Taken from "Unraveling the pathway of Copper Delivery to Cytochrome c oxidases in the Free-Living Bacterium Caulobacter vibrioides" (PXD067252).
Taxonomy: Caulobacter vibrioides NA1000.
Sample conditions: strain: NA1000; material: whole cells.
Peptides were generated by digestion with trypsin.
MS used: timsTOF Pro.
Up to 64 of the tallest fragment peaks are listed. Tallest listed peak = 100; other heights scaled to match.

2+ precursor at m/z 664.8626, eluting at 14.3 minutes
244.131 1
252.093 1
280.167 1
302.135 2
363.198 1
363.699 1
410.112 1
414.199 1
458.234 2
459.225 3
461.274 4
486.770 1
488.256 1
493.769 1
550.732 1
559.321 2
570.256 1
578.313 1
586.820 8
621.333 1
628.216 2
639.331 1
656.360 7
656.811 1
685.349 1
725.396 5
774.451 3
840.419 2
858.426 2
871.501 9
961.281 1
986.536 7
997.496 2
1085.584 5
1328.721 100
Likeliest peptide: GVSVDPNKAEGKK, probability 99%
Modified residues: none
Chemical formula: C56H97N17O20
Calculated monoisotopic mass: 1327.7096 Da
Share of listed intensity explained: 81%
Backbone bonds with an ion: 7 of 12
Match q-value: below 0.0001
Neutral mass: 1327.711 Da
Order taken from the database: G1-V2, N7-A9, G11-K13
Ions assigned: 244.131 = b3, 302.135 = int. SVD, 461.274 = y4, 493.769 = y9++, 578.313 = y11-NH3++, 586.820 = y11++, 656.360 = precursor-NH3++, 774.451 = y7, 871.501 = y8, 986.536 = y9, 997.496 = b10, 1085.584 = y10, 1328.721 = precursor